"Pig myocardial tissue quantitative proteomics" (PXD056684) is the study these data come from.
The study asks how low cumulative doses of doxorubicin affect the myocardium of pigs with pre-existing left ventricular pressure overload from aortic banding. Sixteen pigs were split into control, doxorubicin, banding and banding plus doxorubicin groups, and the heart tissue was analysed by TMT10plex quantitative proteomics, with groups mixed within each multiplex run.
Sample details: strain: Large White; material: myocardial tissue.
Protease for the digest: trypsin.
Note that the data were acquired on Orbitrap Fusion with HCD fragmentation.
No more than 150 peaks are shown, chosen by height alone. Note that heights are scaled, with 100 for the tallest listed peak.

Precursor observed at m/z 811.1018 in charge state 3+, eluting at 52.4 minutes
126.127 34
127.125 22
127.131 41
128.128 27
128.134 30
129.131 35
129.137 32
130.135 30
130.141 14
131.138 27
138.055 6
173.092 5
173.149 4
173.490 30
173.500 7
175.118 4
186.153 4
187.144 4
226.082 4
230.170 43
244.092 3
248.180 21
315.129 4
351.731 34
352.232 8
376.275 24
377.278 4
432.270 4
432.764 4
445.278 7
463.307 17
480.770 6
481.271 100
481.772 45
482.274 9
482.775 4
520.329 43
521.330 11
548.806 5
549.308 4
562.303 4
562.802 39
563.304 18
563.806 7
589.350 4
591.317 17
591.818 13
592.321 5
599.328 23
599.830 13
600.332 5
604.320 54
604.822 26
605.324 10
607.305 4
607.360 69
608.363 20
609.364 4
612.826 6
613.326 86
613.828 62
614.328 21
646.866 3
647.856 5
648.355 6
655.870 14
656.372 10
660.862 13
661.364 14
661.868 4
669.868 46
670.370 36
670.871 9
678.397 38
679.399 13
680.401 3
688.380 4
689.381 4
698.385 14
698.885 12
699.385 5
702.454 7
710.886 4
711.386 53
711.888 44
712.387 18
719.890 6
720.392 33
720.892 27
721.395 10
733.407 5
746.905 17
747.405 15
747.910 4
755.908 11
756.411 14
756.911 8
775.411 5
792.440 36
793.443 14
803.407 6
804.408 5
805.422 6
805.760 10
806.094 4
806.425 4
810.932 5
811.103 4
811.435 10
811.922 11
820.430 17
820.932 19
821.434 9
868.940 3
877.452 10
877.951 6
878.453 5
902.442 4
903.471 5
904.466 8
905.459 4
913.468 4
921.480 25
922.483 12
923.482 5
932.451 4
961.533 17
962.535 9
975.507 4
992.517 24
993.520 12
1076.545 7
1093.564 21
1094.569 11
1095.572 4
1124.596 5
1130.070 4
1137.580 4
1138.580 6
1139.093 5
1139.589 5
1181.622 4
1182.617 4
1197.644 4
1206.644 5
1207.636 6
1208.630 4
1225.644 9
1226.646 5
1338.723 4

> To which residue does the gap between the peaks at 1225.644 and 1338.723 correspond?
Between the peaks lies a gap of 113.079, matching leucine or isoleucine (L/I), for which the residue mass is 113.084.

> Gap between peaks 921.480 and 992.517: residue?
Subtraction gives 71.037, which matches the residue mass of alanine (A) (71.037).

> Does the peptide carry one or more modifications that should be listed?
Yes, a TMT 6/10/11-plex tag on the N-terminus, a TMT 6/10/11-plex tag on K1 and a TMT 6/10/11-plex tag on K17.

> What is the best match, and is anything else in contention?
  (tmt)-K(tmt)DSGDYTITAENASGSK(tmt) [99%]

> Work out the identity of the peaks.
| m/z | ion |
|---|---|
| 376.275 | y(1)+ |
| 463.307 | y(2)+ |
| 520.329 | y(3)+ |
| 607.360 | y(4)+ |
| 678.397 | y(5)+ |
| 792.440 | y(6)+ |
| 921.480 | y(7)+ |
| 992.517 | y(8)+ |
| 1093.564 | y(9)+ |
| 1206.644 | y(10)+ |
| 702.454 | b(2)+ |
| 351.731 | b(2)++ |
| 961.533 | b(5)+ |
| 481.271 | b(5)++ |
| 1124.596 | b(6)+ |
| 562.802 | b(6)++ |
| 1225.644 | b(7)+ |
| 613.326 | b(7)++ |
| 1338.723 | b(8)+ |
| 669.868 | b(8)++ |
| 720.392 | b(9)++ |
| 755.908 | b(10)++ |
| 820.430 | b(11)++ |
| 877.452 | b(12)++ |
| 589.350 | y(4)-H2O+ |
| 661.364 | y(5)-NH3+ |
| 775.411 | y(6)-NH3+ |
| 903.471 | y(7)-H2O+ |
| 1076.545 | y(9)-NH3+ |
| 1207.636 | b(7)-H2O+ |
| 604.320 | b(7)-H2O++ |
| 660.862 | b(8)-H2O++ |
| 711.386 | b(9)-H2O++ |
| 746.905 | b(10)-H2O++ |
| 868.940 | b(12)-NH3++ |
| 1197.644 | a(7)+ |
| 805.422 | prec-NH3+++ |
| 811.103 | prec+++ |
| 173.092 | internal TA |
| 226.082 | internal EN-H2O |
| 244.092 | internal EN |
| 315.129 | internal AEN |
| 230.170 | tag ion |
| 126.127 | reporter ion |
| 127.125 | reporter ion |
| 127.131 | reporter ion |
| 128.128 | reporter ion |
| 128.134 | reporter ion |
| 129.131 | reporter ion |
| 129.137 | reporter ion |
| 130.135 | reporter ion |
| 130.141 | reporter ion |
| 131.138 | reporter ion |
| 352.232 | b(2)++ 13C |
| 377.278 | y(1)+ 13C |
| 481.772 | b(5)++ 13C |
| 482.274 | b(5)++ 13C2 |
| 482.775 | b(5)++ 13C3 |
| 521.330 | y(3)+ 13C |
| 563.304 | b(6)++ 13C |
| 563.806 | b(6)++ 13C2 |
| 604.822 | b(7)-H2O++ 13C |
| 605.324 | b(7)-H2O++ 13C2 |
| 608.363 | y(4)+ 13C |
| 609.364 | y(4)+ 13C2 |
| 613.828 | b(7)++ 13C |
| 614.328 | b(7)++ 13C2 |
| 670.370 | b(8)++ 13C |
| 670.871 | b(8)++ 13C2 |
| 679.399 | y(5)+ 13C |
| 680.401 | y(5)+ 13C2 |
| 711.888 | b(9)-H2O++ 13C |
| 712.387 | b(9)-H2O++ 13C2 |
| 720.892 | b(9)++ 13C |
| 721.395 | b(9)++ 13C2 |
| 747.405 | b(10)-H2O++ 13C |
| 747.910 | b(10)-H2O++ 13C2 |
| 756.411 | b(10)++ 13C |
| 756.911 | b(10)++ 13C2 |
| 793.443 | y(6)+ 13C |
| 805.760 | prec-NH3+++ 13C |
| 806.094 | prec-NH3+++ 13C2 |
| 806.425 | prec-NH3+++ 13C3 |
| 811.435 | prec+++ 13C |
| 820.932 | b(11)++ 13C |
| 821.434 | b(11)++ 13C2 |
| 877.951 | b(12)++ 13C |
| 878.453 | b(12)++ 13C2 |
| 922.483 | y(7)+ 13C |
| 923.482 | y(7)+ 13C2 |
| 962.535 | b(5)+ 13C |
| 993.520 | y(8)+ 13C |
| 1094.569 | y(9)+ 13C |
| 1095.572 | y(9)+ 13C2 |
| 1208.630 | b(7)-H2O+ 13C |
| 1226.646 | b(7)+ 13C |